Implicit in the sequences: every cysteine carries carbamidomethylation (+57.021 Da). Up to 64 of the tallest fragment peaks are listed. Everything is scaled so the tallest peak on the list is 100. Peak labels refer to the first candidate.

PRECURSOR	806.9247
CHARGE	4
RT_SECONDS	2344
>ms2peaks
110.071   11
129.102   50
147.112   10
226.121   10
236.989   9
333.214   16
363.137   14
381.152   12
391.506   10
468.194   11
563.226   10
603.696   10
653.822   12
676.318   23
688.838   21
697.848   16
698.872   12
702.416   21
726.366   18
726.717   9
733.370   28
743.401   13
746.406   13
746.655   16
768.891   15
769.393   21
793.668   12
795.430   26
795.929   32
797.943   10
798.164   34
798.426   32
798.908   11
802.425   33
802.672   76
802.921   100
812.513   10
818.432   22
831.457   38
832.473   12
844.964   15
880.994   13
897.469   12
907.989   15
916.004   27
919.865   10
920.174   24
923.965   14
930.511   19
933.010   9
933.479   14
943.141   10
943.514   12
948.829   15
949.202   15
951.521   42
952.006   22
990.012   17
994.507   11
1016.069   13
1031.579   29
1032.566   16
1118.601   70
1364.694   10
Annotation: 802.921 is precursor-17^4+ 13C, 802.672 is precursor-17^4+, 1118.601 is y(11), 129.102 is y(1)-18, 951.521 is y(20)^2+, 831.457 is y(8), 802.425 is precursor-18^4+, 795.929 is y(16)^2+ 13C, 1031.579 is y(10), 733.370 is b(15)^2+, 916.004 is y(19)^2+, 795.430 is y(16)^2+, 818.432 is b(17)^2+, 769.393 is b(16)^2+ 13C, 688.838 is b(14)-18^2+, 702.416 is y(7), 930.511 is y(9), 990.012 is b(21)^2+, 1032.566 is y(32)^3+, 333.214 is y(3), 697.848 is b(14)^2+, 844.964 is y(17)^2+, 768.891 is b(16)^2+, 923.965 is b(20)-18^2+, 363.137 is b(3)-18, 381.152 is b(3), 897.469 is b(19)^2+, 653.822 is b(13)-17^2+, 110.071 is immonium H, 147.112 is y(1)
Peptide call: ENHSGKLGATAEKAAAVGTANKSTVEGIQASVK [99%]
Modifications: none; Molecular formula: C135H230N42O49; Share of listed intensity explained: 64%; Bonds covered: 16 of 32; From protein: Vinculin (VCL, P18206); Organism: Homo sapiens; Residues the ladder does not order: N2-H3, S4-K13, G18-T19, A20-N21, G27-A30, S31-V32

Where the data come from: Sampled organism(s): Homo sapiens. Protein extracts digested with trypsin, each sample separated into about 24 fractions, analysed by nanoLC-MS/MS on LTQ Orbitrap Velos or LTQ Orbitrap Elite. Fragmentation | HCD.